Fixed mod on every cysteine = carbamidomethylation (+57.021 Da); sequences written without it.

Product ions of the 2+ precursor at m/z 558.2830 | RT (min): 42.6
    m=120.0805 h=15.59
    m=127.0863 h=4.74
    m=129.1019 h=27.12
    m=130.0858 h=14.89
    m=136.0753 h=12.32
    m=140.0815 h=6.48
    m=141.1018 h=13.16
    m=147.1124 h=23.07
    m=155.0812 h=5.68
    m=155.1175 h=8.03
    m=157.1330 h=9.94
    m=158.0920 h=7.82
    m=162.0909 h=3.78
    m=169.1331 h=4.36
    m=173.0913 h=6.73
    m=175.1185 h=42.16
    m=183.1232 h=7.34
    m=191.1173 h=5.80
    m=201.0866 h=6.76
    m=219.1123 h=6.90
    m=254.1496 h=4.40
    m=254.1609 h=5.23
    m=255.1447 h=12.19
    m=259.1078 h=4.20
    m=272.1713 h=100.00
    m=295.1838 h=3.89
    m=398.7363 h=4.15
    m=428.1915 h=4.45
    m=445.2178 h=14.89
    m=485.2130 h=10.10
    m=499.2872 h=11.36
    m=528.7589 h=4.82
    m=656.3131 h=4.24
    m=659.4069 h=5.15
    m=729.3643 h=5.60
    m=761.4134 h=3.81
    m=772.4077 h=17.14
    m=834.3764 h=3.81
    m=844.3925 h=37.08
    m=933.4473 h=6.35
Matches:
  [+26.0157]-RVEELCQR - 25%
  KAPDAEELDK - 20%
  something unlisted - 55%
Measured neutral mass: 1114.551 Da
Marked peaks, assuming the first: y1 at 175.1185 | y1-NH3 at 158.0920 | b1 at 183.1232 | y7 at 933.4473 | y6 at 834.3764

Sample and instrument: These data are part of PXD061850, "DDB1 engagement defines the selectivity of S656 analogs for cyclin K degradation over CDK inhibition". Species of origin: Homo sapiens. Sample conditions: strain: OCI-AML5; material: cells. Digestion was done with trypsin. Spectra were acquired by HCD fragmentation; the instrument was Q Exactive HF.